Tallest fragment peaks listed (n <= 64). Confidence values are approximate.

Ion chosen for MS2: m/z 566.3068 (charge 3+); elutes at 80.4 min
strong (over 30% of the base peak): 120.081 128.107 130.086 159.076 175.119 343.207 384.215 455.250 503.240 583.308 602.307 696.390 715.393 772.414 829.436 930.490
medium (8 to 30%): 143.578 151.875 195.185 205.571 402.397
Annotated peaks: 175.12 (y1), 343.21 (y3), 503.24 (y4), 602.31 (y5), 715.39 (y6), 772.41 (y7), 829.44 (y8), 930.49 (y9), 384.22 (b3), 455.25 (b4), 583.31 (b5), 696.39 (b6), 128.11 (a1), 159.08 (int(TG))
Proposed peptide: [+42.0106]-LLDAQLATGGLVC[+57.0215]PAR
Reliability: 90%
Mods: acetylation on the N-terminus and carbamidomethylation on C13
Backbone bonds with an ion: 12 of 15
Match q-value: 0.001
Protein: Epiplakin (EPPK1, P58107)
Species: Homo sapiens

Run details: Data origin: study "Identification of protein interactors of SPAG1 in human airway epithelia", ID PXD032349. Organism: Homo sapiens. Protein cleavage by trypsin. Tandem mass spectra were obtained on Q Exactive HF by means of HCD fragmentation.